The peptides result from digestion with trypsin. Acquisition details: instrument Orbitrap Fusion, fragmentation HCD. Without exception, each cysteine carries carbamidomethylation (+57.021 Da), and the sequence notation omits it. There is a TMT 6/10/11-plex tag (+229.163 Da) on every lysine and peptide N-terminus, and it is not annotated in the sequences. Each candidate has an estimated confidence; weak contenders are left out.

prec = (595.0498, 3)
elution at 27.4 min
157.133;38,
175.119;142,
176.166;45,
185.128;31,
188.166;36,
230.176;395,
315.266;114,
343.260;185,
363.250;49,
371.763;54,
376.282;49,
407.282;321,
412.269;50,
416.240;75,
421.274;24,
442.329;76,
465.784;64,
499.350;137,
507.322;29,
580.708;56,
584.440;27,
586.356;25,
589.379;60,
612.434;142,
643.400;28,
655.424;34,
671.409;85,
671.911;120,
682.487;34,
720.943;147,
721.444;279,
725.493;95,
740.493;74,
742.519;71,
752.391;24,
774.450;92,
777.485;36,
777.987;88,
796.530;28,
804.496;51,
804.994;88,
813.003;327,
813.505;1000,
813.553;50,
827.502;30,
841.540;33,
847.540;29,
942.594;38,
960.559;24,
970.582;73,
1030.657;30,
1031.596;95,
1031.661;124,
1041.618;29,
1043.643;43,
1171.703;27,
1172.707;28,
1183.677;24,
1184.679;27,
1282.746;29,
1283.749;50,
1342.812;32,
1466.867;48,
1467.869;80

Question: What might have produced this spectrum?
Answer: IVGLQTEAPLKR
How sure: very strong

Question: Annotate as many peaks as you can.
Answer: y_5++ 407.282 | b_1+ 343.260 | y_11++ 720.943 | y_1+ 175.119 | b_4+ 612.434 | b_3+ 499.350 | y_10++ 13C 671.911 | a_1+ 315.266 | y_4-NH3+ 725.493 | y_10++ 671.409 | b_2+ 442.329 | b_5+ 740.493 | b_7+ 970.582 | y_4+ 742.519 | precursor-NH3+++ 589.379 | y_4++ 371.763 | y_5+ 813.553 | y_4-NH3++ 363.250 | y_7+ 1043.643 | y_6+ 942.594 | b_6+ 841.540 | b_8+ 1041.618 | y_5-NH3+ 796.530 | y_8+ 13C 1172.707 | a_4+ 584.440 | y_8+ 1171.703 | y_8++ 586.356

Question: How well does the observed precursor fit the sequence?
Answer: theoretical_mz=595.0450; error=+8.0 ppm.